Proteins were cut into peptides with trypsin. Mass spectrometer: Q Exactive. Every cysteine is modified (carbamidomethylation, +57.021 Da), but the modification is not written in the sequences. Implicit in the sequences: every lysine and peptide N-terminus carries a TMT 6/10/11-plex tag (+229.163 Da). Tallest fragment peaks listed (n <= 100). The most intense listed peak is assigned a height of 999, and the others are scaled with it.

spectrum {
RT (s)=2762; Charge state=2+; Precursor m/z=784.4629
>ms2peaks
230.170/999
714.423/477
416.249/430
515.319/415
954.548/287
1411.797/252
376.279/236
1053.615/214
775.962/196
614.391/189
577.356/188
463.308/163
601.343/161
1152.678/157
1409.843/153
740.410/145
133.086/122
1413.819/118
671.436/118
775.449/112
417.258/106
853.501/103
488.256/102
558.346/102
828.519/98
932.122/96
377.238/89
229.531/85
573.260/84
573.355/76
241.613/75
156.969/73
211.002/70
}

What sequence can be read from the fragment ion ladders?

With m/z 784.4629 and charge 2+, the precursor has a neutral mass of 1566.911 Da.

We read the y series from the C-terminus, starting from water plus a proton (19.018):
y1 376.279: +357.261 = K(+229.16)
y2 463.308: +87.029 = S
y3 577.356: +114.048 = N
y4 740.410: +163.054 = Y
y5 853.501: +113.091 = L/I
y6 954.548: +101.047 = T
y7 1053.615: +99.067 = V
y8 1152.678: +99.063 = V
Going from the last y ion to the whole peptide (MH+): 415.24 = W with the terminal +229.16

b series, reading in from the N-terminus, initial value a proton (1.007):
b1 416.249: +415.242 = W with the terminal +229.16
b2 515.319: +99.070 = V
b3 614.391: +99.072 = V
b5 828.519: +214.128 = possibly L/I + T

The peptide comes out as WVVTLYNSK, calculated mass 1566.918 Da. The mass differences alone cannot distinguish L from I.

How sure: firm
Peak labels:
whole tag: 230.170
y(1): 376.279
b(1): 416.249
y(2): 463.308
b(2): 515.319
y(3): 577.356
b(3): 614.391
y(4): 740.410
parent-18^2+: 775.449
parent-17^2+: 775.962
b(5): 828.519
y(5): 853.501
y(6): 954.548
y(7): 1053.615
y(8): 1152.678